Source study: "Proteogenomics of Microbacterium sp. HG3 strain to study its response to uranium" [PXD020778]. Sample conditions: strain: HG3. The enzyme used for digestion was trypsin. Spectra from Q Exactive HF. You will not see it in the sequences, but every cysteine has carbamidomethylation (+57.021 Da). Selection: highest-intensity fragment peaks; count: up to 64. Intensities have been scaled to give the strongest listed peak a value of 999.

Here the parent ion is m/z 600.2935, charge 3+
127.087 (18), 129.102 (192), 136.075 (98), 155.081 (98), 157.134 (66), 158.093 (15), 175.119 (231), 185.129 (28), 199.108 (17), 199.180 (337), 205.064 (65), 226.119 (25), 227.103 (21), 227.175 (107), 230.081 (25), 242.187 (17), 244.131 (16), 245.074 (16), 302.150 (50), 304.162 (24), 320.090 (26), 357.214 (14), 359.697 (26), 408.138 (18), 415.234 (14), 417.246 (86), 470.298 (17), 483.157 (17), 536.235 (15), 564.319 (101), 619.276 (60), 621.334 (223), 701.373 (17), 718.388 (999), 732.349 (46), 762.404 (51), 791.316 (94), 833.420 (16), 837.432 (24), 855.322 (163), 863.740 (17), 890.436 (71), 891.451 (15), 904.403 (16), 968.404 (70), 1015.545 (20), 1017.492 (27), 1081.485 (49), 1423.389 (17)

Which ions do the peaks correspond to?
y1 at 175.119; y2 at 304.162; y3 at 417.246; y4 at 564.319; y5 at 621.334; y6 at 718.388; y6++ at 359.697; y7 at 833.420; y8 at 890.436; b2 at 227.175; b4 at 470.298; b6 at 762.404; b9 at 1081.485; y1-NH3 at 158.093; b9-CH4SO at 1017.492; a2 at 199.180; internal-PG-CO at 127.087; internal-PG at 155.081; internal-M[Oxidation]G at 205.064; internal-LK at 242.187; internal-KD at 244.131; internal-PGF at 302.150; internal-M[Oxidation]GD at 320.090; internal-LKD at 357.214; internal-DEY at 408.138; internal-PGFL at 415.234; internal-YM[Oxidation]GD at 483.157; internal-KDEY at 536.235; imm Y at 136.075

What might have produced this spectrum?
ILKDEYM[Oxidation]GDPGFLER
Probability correct: 99%

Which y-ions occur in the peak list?
y1, y2, y3, y4, y5, y6, y7 and y8.